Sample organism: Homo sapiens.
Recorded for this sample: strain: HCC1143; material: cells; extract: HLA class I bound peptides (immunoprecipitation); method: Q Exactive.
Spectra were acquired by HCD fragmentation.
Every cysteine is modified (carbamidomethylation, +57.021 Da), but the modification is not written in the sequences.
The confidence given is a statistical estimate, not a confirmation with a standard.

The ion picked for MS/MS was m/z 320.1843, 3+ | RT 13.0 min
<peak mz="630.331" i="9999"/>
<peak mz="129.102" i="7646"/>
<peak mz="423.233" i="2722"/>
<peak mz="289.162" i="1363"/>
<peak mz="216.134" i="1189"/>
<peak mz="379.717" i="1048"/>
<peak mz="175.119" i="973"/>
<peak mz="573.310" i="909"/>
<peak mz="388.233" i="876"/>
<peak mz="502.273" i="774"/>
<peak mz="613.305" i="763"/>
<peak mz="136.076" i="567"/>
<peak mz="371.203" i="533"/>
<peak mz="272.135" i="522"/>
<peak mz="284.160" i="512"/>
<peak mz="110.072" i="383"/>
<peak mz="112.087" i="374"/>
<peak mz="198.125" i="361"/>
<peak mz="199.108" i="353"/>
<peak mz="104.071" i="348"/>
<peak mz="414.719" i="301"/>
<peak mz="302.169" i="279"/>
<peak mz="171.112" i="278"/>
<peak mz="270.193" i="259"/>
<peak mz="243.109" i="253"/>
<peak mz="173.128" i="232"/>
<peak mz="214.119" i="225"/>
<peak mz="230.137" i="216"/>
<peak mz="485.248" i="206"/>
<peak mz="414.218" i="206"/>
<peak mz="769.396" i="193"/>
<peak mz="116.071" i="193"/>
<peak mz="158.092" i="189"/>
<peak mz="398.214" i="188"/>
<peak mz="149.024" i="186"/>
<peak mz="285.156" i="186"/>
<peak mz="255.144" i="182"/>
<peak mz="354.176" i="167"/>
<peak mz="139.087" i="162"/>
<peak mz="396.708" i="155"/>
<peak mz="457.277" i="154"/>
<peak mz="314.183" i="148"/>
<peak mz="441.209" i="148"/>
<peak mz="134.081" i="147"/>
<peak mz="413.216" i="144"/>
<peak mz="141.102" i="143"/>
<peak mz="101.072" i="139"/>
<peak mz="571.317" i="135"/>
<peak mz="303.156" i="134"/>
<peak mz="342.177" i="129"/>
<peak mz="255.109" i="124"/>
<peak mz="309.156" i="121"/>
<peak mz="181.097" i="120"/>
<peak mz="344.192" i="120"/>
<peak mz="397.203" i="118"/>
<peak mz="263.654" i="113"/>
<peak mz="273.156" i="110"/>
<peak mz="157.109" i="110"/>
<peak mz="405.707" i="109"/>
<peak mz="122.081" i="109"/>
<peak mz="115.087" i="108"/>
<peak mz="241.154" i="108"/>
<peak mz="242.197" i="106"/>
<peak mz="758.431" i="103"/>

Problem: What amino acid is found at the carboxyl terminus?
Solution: R (arginine).

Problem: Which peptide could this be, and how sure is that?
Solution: ISKGANVNR
Estimated confidence: high, 99%

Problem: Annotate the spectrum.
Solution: y1+ = 175.119; y2+ = 289.162; y3+ = 388.233; y4+ = 502.273; y5+ = 573.310; y6+ = 630.331; y7+ = 758.431; y7++ = 379.717; y8++ = 423.233; b5+ = 457.277; b6+ = 571.317; y1-H2O+ = 157.109; y1-NH3+ = 158.092; y2-NH3+ = 272.135; y3-NH3+ = 371.203; y4-NH3+ = 485.248; y6-NH3+ = 613.305; y8-NH3++ = 414.719; a2+ = 173.128; parent-H2O+++ = 314.183; internal SK-H2O = 198.125; internal NV = 214.119; internal SK = 216.134; internal GAN = 243.109; internal SKG-H2O = 255.144; internal SKG = 273.156; internal ANV = 285.156; internal GANV = 342.177; internal SKGA = 344.192; imm R-NH3 = 112.087

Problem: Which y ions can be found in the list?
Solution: y1, y2, y3, y4, y5, y6, y7 and y8.